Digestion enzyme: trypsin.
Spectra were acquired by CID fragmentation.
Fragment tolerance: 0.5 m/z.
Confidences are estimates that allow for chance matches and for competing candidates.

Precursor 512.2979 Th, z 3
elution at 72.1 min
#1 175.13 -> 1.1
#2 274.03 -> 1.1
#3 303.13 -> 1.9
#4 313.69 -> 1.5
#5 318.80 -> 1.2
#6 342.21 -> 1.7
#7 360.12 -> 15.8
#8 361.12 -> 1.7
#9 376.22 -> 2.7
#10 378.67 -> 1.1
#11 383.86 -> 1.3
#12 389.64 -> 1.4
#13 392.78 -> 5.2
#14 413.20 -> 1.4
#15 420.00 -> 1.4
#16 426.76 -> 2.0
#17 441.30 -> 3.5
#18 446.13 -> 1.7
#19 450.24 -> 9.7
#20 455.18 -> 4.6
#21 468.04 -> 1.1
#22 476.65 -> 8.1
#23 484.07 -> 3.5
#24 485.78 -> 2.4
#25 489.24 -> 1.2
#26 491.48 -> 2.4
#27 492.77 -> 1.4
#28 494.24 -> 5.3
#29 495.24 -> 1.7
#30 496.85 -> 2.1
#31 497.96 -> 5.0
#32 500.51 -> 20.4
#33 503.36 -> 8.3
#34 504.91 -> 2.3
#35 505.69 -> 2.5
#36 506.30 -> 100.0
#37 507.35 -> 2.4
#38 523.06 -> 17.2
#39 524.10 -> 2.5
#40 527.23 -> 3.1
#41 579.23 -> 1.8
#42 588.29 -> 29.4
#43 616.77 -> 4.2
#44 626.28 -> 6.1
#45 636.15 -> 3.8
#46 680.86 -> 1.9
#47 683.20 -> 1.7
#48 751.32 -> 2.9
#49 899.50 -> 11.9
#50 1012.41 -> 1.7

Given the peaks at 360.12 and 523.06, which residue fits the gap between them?
Difference 162.94, in line with tyrosine (Y) (residue mass 163.06).

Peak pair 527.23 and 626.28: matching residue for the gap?
The gap equals 99.05 and corresponds to valine (V), which has a residue mass of 99.07.

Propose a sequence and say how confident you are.
(tmt)-LLAVGTDLYGQR, secure

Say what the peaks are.
506.30  p-H2O 3+
523.06  y4
360.12  y3
899.50  b7
450.24  b7 2+
626.28  b4
392.78  b6 2+
455.18  y8 2+
616.77  b10 2+
636.15  y5
441.30  b7-H2O 2+
527.23  b3
751.32  y6
376.22  y6 2+
524.10  y4 M+1
504.91  y9 2+
426.76  y7 2+
361.12  y3 M+1

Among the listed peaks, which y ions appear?
y3, y4, y5, y6, y7, y8 and y9.